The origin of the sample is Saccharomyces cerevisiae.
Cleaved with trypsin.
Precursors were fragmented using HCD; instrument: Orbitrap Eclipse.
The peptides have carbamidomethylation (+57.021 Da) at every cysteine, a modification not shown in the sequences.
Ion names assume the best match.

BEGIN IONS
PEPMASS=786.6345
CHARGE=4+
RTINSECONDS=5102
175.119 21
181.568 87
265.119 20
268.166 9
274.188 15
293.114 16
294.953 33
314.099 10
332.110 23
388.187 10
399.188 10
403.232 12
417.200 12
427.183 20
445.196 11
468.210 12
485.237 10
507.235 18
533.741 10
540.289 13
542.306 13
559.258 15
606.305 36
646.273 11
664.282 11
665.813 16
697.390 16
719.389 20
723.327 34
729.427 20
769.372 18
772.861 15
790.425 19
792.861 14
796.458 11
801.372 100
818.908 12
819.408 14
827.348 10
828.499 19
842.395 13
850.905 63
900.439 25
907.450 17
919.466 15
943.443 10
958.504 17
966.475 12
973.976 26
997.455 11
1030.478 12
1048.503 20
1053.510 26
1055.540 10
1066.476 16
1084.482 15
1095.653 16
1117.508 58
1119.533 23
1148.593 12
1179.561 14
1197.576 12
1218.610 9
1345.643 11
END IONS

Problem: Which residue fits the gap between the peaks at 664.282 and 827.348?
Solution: Peak-to-peak difference 163.066; matches tyrosine (Y), residue mass 163.063.

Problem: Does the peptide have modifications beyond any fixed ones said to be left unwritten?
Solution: Yes - acetylation on K7 and oxidation on M22.

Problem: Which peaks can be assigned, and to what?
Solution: 801.372 y14^2+; 850.905 y15^2+; 1117.508 y9; 723.327 y12^2+; 973.976 y17^2+; 1053.510 y9-CH4SO; 900.439 y16^2+; 175.119 y1; 1048.503 parent^3+; 265.119 a2; 769.372 y14-CH4SO^2+; 907.450 b15^2+; 665.813 y11^2+; 1066.476 b8-H2O; 293.114 b2; 274.188 y2; 1084.482 b8; 559.258 y9^2+; 772.861 y13^2+; 1179.561 b9-H2O; 819.408 y15-CH4SO^2+ M+1; 792.861 y14-NH3^2+; 540.289 y4; 842.395 y15-NH3^2+; 818.908 y15-CH4SO^2+; 1030.478 y8; 403.232 y3; 966.475 y8-CH4SO; 1197.576 b9; 997.455 b7; 646.273 b5-H2O; 664.282 b5; 399.188 y6-H2O^2+; 827.348 b6; 533.741 b8-H2O^2+; 943.443 y7; 388.187 b3-H2O

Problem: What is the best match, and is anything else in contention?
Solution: EYLEEYK[Acetyl]SLFVVGVDNVSSQQM[Oxidation]HEVR, firm

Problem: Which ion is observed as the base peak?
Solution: The signal at m/z 801.372 corresponds to y14^2+, namely the last 14 residues (GVDNVSSQQMHEVR), charge 2+.

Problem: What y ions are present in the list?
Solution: y1, y2, y3, y4, y7, y8, y9, y11, y12, y13, y14, y15, y16 and y17.

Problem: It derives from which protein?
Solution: Large ribosomal subunit protein uL10 (RPP0, P05317), residues 17 to 42.

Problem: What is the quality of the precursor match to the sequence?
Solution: The calculated m/z comes out at 786.6302, for an error of +5.5 ppm.